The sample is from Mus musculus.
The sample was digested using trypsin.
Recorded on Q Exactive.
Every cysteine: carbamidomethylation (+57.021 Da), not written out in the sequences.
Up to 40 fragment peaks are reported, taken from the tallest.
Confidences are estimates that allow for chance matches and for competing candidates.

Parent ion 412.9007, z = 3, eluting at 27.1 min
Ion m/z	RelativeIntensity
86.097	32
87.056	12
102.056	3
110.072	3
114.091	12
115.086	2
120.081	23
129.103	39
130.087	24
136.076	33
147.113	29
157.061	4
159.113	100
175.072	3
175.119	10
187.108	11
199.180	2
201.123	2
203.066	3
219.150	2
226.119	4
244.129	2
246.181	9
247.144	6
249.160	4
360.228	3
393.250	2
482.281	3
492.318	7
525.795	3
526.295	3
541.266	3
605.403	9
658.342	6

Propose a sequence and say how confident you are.
SVSDDKLVFVK, 99%

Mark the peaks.
86.097 Imm-L/I; 120.081 Imm-F; 129.103 y1-H2O; 130.087 y1-NH3; 147.113 y1; 159.113 a2; 175.072 internal SD-CO; 187.108 b2; 203.066 internal SD; 219.150 internal VF-CO; 244.129 internal DK; 246.181 y2; 247.144 internal VF; 360.228 internal LVF; 393.250 y3; 482.281 y8(2+); 492.318 y4; 525.795 y9(2+); 526.295 y9(2+)+i; 605.403 y5

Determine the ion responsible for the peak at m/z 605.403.
That peak, m/z 605.403, is y5: the last 5 residues (LVFVK), charge 1+.

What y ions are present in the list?
y1, y2, y3, y4, y5, y8 and y9.